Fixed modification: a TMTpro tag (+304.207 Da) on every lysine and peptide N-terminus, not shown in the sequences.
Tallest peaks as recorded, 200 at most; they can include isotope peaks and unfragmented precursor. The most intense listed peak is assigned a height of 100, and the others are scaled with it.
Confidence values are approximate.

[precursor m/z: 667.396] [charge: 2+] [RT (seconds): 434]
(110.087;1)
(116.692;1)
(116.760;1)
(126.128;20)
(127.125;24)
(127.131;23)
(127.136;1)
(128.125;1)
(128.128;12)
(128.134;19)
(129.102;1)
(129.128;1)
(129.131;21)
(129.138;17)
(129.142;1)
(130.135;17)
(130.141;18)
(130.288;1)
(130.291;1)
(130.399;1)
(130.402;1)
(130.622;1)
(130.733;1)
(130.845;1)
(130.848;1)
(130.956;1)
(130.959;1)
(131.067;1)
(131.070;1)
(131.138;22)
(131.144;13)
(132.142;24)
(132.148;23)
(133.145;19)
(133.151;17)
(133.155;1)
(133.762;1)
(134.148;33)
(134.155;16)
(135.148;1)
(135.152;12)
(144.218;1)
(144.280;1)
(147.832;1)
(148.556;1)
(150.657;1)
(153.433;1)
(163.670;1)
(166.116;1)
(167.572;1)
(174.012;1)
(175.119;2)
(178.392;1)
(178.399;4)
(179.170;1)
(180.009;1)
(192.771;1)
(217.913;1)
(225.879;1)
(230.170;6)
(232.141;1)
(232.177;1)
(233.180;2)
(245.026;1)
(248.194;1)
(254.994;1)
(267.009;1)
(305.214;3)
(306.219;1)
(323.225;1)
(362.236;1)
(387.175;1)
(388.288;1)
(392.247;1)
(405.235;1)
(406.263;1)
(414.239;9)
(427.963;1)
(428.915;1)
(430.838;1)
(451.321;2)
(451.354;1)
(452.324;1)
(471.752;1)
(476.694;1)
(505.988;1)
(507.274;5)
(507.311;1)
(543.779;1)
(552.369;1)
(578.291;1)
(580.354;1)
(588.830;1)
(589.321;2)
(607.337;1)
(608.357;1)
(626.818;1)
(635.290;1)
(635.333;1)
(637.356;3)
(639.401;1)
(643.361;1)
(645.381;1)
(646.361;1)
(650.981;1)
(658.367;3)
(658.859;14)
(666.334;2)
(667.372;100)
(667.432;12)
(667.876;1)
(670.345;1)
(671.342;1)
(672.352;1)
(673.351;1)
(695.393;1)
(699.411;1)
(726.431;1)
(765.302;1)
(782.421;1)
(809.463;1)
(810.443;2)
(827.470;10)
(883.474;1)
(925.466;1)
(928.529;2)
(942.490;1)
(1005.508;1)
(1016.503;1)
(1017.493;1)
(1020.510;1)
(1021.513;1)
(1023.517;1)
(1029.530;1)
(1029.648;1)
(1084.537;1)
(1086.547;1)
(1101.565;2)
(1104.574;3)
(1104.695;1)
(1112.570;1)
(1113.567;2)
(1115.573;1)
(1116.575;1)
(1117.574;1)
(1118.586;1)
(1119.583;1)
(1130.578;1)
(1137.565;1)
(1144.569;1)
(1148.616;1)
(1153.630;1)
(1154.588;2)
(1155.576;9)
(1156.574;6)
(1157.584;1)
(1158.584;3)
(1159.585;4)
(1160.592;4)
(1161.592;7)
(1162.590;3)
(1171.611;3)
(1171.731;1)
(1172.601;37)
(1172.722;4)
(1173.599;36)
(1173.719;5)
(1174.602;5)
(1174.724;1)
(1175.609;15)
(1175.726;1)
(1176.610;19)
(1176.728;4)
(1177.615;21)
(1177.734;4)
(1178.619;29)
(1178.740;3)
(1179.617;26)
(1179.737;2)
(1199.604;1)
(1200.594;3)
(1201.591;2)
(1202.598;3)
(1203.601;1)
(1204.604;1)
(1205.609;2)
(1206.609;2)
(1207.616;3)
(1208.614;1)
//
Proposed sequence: TTTSSTK
Confidence in the match: 90%
Mods: only the fixed ones
Intensity explained: 44%
Bond coverage: 6 of 6
Protein's organism: Saccharomyces cerevisiae
Peak labels: 126.128 [reporter ion], 127.125 [reporter ion], 127.131 [reporter ion], 127.136 [reporter ion], 128.125 [reporter ion], 128.128 [reporter ion], 128.134 [reporter ion], 129.128 [reporter ion], 129.131 [reporter ion], 129.138 [reporter ion], 129.142 [reporter ion], 130.135 [reporter ion], 130.141 [reporter ion], 131.138 [reporter ion], 131.144 [reporter ion], 132.142 [reporter ion], 132.148 [reporter ion], 133.145 [reporter ion], 133.151 [reporter ion], 133.155 [reporter ion], 134.148 [reporter ion], 134.155 [reporter ion], 135.148 [reporter ion], 135.152 [reporter ion], 305.214 [cleaved tag], 306.219 [cleaved tag isotope], 405.235 [y5-H2O^2+], 406.263 [b1], 414.239 [y5^2+], 451.321 [y1], 452.324 [y1 isotope], 507.311 [b2], 552.369 [y2], 608.357 [b3], 639.401 [y3], 695.393 [b4], 726.431 [y4], 782.421 [b5], 809.463 [y5-H2O], 827.470 [y5], 883.474 [b6], 928.529 [y6]

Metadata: Species sampled: Saccharomyces cerevisiae. Conditions of this sample: strain: W303; material: cells; genotype: wild type; medium: YEPD (yeast extract, peptone, glucose); method: TMT isobaric labelling. The enzyme used for digestion was trypsin. The technique used to fragment the peptides was HCD.